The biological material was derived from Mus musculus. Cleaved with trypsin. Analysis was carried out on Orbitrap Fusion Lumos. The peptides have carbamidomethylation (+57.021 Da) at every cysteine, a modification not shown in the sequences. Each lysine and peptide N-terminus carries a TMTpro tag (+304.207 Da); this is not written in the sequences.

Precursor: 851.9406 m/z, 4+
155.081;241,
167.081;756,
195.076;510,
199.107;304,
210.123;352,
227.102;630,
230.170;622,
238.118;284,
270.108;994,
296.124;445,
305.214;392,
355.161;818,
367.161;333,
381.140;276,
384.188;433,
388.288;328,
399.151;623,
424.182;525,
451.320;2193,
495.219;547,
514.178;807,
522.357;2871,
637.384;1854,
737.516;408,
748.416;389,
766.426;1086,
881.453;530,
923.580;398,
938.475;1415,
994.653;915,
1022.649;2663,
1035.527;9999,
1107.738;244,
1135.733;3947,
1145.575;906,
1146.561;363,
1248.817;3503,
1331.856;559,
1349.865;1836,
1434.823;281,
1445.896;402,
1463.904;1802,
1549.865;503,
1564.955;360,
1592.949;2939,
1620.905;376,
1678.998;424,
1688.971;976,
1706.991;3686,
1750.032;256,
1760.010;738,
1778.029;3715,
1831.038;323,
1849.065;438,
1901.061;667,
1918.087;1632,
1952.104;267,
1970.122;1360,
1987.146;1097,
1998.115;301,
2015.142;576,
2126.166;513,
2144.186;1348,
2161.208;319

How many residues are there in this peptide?
It has 23 residues.

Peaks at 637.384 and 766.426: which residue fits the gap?
Observed difference: 129.042. Matching residue: glutamate (E). Residue mass: 129.043.

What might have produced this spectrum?
KEGVILTNENAAS(ph)PEQPGDEDAK [near certain]

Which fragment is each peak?
mz,ion
451.320,y1 +K
522.357,y2 +A
637.384,y3 +D
766.426,y4 +E
881.453,y5 +D
938.475,y6 +G
1035.527,y7 +P
737.516,b1 +K
923.580,b3 +EG
1022.649,b4 +V
1135.733,b5 +I
1248.817,b6 +L
1349.865,b7 +T
1463.904,b8 +N
1592.949,b9 +E
1706.991,b10 +N
1778.029,b11 +A
1849.065,b12 +A
748.416,y4-H2O
1145.575,y8-H2O
1146.561,y8-NH3
1331.856,b7-H2O
1445.896,b8-H2O
1688.971,b10-H2O
1760.010,b11-H2O
1918.087,b13-H3PO4
2015.142,b14-H3PO4
2144.186,b15-H3PO4
994.653,a4
1107.738,a5
1564.955,a9
1678.998,a10
1750.032,a11
155.081,int PG
199.107,int PE-CO
227.102,int PE
270.108,int PGD
355.161,int PEQ
399.151,int PGDE
514.178,int PGDED
305.214,cleaved tag

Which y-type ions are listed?
y1, y2, y3, y4, y5, y6 and y7.

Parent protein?
RNA cytosine C(5)-methyltransferase NSUN2 (Nsun2, Q1HFZ0), residues 711 to 733.

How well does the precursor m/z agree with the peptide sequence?
Taking 851.9405 as the calculated m/z, the error equals +0.1 ppm.